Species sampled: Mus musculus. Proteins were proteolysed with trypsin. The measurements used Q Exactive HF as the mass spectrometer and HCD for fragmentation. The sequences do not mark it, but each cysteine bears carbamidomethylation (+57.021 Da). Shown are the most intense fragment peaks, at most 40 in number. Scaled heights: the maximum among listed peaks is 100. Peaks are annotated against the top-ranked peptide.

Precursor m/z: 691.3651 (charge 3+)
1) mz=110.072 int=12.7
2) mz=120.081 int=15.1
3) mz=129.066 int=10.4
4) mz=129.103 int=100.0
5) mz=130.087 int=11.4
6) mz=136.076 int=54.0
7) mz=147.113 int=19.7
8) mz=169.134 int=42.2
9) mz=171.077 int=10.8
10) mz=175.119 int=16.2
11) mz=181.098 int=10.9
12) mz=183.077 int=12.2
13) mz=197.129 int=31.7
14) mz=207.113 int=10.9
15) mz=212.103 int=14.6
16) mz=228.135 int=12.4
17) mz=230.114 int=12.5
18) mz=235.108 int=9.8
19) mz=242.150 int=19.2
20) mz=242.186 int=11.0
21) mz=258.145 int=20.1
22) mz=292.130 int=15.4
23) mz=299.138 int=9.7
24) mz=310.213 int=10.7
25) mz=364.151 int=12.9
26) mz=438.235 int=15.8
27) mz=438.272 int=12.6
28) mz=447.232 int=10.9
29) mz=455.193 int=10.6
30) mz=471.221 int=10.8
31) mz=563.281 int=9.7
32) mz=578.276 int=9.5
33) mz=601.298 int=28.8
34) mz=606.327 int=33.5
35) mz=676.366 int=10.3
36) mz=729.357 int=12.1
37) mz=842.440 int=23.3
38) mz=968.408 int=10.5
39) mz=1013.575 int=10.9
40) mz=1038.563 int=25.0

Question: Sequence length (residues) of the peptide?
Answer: 17 residues.

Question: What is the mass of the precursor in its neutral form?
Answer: By the relation M = (m/z − 1.00728) × 3, M is 2071.073 Da.

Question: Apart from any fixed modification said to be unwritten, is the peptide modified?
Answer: No modifications to list.

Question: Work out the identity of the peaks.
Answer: 147.113 = y1 +K, 438.235 = y3 +YQ, 601.298 = y4 +Y, 729.357 = y5 +Q, 842.440 = y6 +L, 1038.563 = y8 +PV, 242.186 = b2 +LK, 676.366 = b6, 129.103 = y1-H2O, 130.087 = y1-NH3, 258.145 = y2-NH3, 310.213 = internal-PVL, 364.151 = internal-AYE, 438.272 = internal-PVLQ, 455.193 = internal-QYY, 136.076 = imm Y

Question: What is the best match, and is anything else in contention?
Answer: LKAYEAQTEPVLQYYQK - 99%

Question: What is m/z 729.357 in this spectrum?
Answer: The peak at m/z 729.357 is assigned to y5, which represents the last 5 residues (QYYQK), charge 1+.

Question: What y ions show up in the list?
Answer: y1, y3, y4, y5, y6 and y8.

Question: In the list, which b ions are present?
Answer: b2 and b6.